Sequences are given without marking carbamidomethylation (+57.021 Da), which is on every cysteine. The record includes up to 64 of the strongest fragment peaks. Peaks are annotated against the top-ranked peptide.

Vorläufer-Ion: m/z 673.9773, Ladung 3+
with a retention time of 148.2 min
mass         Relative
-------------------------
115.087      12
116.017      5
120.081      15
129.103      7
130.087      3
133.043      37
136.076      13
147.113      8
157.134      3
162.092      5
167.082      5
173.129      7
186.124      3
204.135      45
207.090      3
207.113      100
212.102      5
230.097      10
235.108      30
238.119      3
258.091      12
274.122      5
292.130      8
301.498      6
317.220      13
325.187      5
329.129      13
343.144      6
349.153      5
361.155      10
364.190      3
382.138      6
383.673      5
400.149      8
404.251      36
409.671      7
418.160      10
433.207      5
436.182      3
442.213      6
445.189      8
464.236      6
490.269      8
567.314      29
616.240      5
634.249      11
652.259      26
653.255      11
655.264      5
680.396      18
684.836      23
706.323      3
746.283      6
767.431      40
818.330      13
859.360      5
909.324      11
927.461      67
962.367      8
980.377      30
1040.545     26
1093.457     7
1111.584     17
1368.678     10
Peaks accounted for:
ion	m/z
y1 +K	147.113
y2 +G	204.135
y3 +I	317.220
y4 +S	404.251
y5 +Y	567.314
y6 +L	680.396
y7 +S	767.431
y8 +C	927.461
y8++	464.236
y9 +L	1040.545
y10 +A	1111.584
y12 +PC	1368.678
y12++	684.836
b2 +SF	235.108
b3 +G	292.130
b4 +G	349.153
b5 +S	436.182
b7 +TD	652.259
b10 +PCA	980.377
b11 +L	1093.457
y1-H2O	129.103
y1-NH3	130.087
y2-H2O	186.124
b3-H2O	274.122
b7-H2O	634.249
b10-H2O	962.367
a2	207.113
internal PC-CO	230.097
internal PC	258.091
internal PCA	329.129
internal LCS-H2O	343.144
internal LCS	361.155
internal SLY	364.190
internal PCAL	442.213
imm(F)	120.081
imm(C(cam))	133.043
imm(Y)	136.076
Best match: SFGGSTDPCALCSLYSIGK [high, 99%]
Elemental formula: C86H134N22O30S2
Precursor error: +1.1 ppm
Share of listed intensity explained: 80%
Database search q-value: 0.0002
Protein's organism: Gallus gallus
Neutral mass: 2018.910 Da
Order taken from the database: S1-F2, T6-D7, P8-C9

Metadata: Conditions of this sample: organism: Gallus gallus; fraction: high-pH fraction 7. The peptides come from proteins digested with trypsin. Instrument = Q Exactive; fragmentation = HCD.